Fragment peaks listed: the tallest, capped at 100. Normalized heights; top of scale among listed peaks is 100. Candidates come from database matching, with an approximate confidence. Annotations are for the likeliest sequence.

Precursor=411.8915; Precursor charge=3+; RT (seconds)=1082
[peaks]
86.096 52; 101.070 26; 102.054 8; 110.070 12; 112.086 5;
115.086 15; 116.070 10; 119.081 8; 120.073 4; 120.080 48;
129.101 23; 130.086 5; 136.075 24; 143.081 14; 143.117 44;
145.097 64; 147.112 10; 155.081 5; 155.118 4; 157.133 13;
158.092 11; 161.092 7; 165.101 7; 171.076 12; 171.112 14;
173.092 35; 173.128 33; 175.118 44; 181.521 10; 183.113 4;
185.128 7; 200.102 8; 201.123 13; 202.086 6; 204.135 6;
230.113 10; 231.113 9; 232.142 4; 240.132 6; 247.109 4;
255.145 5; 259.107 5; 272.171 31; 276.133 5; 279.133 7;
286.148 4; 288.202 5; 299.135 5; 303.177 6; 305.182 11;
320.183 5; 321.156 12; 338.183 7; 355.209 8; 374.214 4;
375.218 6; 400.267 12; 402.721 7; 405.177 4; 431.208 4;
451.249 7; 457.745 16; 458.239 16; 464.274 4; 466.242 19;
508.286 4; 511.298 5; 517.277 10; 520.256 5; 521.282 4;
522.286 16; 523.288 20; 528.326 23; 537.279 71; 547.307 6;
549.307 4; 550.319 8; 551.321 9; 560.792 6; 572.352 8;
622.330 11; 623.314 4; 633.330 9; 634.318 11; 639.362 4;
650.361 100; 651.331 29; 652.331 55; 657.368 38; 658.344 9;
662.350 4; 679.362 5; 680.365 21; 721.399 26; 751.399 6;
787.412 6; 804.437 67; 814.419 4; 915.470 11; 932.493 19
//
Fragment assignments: 86.10 [immonium L/I] | 101.07 [immonium Q] | 102.05 [immonium E] | 112.09 [immonium R-17] | 120.08 [immonium F] | 158.09 [y1-17] | 173.13 [a2] | 175.12 [y1] | 183.11 [b2-18] | 201.12 [b2] | 255.15 [y2-17] | 272.17 [y2] | 320.18 [y5-18(2+)] | 400.27 [y3] | 402.72 [y6(2+)] | 405.18 [internal QFE] | 457.75 [y7-18(2+)] | 458.24 [y7-17(2+)] | 511.30 [y4-17] | 517.28 [y8(2+)] | 528.33 [y4] | 560.79 [y9(2+)] | 639.36 [y5-18] | 657.37 [y5] | 787.41 [y6-17] | 804.44 [y6] | 915.47 [y7-17] | 932.49 [y7]
Peptide candidates:
1. LSTQFEQKPR | high, 99%
Chemical formula: C54H88N16O17
Theoretical neutral mass: 1232.6513 Da
Matched intensity: 35%
Bonds covered: 9 of 9
Protein: AP2 domain transcription factor AP2XII-1 (AP2XII1, S8EQW3)
Species: Toxoplasma gondii

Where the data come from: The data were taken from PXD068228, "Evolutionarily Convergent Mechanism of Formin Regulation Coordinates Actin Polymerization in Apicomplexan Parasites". The biological source of the sample is Toxoplasma gondii ME49. The digestion used trypsin. These spectra were measured on Orbitrap Eclipse.